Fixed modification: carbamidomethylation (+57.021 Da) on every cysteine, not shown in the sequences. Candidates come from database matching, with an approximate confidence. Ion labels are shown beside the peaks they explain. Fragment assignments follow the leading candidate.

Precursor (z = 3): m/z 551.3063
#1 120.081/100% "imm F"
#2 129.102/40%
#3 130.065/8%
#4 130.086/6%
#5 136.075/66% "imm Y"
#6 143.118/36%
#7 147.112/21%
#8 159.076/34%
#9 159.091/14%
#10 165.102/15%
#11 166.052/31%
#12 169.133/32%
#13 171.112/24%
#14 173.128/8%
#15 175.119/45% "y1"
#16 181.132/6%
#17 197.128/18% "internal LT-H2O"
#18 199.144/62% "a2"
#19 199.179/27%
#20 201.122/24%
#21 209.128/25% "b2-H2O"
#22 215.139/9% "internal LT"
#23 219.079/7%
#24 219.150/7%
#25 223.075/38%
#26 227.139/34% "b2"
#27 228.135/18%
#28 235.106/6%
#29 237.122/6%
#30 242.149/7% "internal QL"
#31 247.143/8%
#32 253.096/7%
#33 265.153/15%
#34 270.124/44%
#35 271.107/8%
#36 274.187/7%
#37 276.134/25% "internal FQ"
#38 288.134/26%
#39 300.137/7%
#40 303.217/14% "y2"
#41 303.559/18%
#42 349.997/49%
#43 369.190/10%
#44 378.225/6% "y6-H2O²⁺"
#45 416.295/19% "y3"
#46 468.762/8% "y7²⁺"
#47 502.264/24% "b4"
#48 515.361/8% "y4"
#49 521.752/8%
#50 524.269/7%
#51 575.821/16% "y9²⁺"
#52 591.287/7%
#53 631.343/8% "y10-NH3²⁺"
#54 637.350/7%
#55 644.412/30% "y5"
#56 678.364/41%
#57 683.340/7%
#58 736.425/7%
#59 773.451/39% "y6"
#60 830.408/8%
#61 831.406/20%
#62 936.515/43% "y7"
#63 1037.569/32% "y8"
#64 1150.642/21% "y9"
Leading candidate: (+26.02)-VTFQLTYEEVLKR
Confidence in the match: good
Mods: an acetaldehyde adduct on the N-terminus
Error: -0.6 ppm
Share of listed intensity explained: 48%
Protein match: Inter-alpha-trypsin inhibitor heavy chain H1 (ITIH1, P19827)
Residues the ladder does not order: V1-T2, F3-Q4

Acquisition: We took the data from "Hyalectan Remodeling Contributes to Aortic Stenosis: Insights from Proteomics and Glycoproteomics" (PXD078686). The sample is from Homo sapiens. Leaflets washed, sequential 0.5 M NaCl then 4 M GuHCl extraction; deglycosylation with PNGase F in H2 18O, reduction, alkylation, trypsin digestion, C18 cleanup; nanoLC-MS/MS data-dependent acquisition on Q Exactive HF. Conditions of this sample: material: aortic valve leaflet; extract: 4 M guanidine hydrochloride extract (core matrisome), deglycosylated. Peptides were generated by digestion with trypsin. The spectra come from Q Exactive HF, and fragmentation was by HCD.